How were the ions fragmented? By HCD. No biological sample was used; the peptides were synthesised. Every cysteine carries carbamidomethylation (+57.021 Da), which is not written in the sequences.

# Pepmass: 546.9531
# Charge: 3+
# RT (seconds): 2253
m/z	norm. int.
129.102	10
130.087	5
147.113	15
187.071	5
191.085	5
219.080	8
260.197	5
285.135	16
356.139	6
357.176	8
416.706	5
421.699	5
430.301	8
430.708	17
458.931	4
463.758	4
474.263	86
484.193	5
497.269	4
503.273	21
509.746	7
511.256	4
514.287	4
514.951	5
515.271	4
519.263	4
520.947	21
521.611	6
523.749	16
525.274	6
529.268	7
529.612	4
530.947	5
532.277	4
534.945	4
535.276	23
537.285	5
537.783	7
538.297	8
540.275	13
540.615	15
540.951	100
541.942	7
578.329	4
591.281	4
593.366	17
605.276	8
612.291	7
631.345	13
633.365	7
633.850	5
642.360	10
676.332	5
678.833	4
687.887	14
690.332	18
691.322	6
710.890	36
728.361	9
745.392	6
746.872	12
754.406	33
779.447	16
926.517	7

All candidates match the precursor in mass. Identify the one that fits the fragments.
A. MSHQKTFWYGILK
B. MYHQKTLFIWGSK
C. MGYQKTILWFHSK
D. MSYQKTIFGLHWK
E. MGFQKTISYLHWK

A - MSHQKTFWYGILK. Matched b and y fragment ions: 22 for A, 4 for B, 3 for C, 5 for D and 3 for E.

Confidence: 99%
Ions assigned: precursor-H2O+++ 540.951; y11+++ 474.263; y11++ 710.890; y12++ 754.406; y12+++ 503.273; b11++ 690.332; y5 593.366; b7++ 430.708; y6 779.447; b8++ 523.749; y1 147.113; b12++ 746.872; y1-H2O 129.102; y10++ 642.360; b6++ 357.176; b9++ 605.276; b2 219.080; y4 430.301; b5 612.291; y10-H2O++ 633.365; y7 926.517; b3 356.139; y12-H2O++ 745.392; a2 191.085; y10-NH3++ 633.850; b7-H2O++ 421.699; y1-NH3 130.087; y2 260.197; b4 484.193; y9++ 578.329; y7++ 463.758; y8++ 514.287